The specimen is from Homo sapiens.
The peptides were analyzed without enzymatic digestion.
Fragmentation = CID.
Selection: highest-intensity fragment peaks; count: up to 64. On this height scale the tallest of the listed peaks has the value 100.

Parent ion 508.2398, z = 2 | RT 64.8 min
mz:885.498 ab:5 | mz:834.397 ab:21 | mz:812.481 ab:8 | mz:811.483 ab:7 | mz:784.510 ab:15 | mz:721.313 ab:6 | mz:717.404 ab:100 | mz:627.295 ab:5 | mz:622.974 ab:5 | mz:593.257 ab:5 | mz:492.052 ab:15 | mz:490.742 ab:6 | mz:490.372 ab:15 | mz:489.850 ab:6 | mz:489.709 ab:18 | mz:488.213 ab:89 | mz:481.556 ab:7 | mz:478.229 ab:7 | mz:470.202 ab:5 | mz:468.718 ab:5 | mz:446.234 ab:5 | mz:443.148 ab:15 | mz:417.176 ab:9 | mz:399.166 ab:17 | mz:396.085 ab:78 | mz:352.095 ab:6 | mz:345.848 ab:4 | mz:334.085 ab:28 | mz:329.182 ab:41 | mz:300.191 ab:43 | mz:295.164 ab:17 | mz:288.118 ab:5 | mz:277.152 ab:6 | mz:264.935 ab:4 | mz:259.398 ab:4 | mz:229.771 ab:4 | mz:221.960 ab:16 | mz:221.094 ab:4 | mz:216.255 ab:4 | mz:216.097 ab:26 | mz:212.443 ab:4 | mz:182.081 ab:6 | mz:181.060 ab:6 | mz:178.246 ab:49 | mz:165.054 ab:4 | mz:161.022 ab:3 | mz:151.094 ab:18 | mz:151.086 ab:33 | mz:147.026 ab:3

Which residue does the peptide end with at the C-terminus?
Tyrosine, i.e. Y.

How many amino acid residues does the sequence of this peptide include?
Its length is 9 residues.

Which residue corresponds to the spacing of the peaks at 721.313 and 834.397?
The difference is 113.084, which corresponds to leucine or isoleucine (L/I), residue mass 113.084.

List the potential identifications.
ASEAFSQLY
Confidence: 95%
Lower-ranked matches: n/a

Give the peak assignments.
- y1, 182.081
- y2-H2O, 277.152
- b3, 288.118
- y2, 295.164
- b5-H2O, 488.213
- b6, 593.257
- b7, 721.313
- b8, 834.397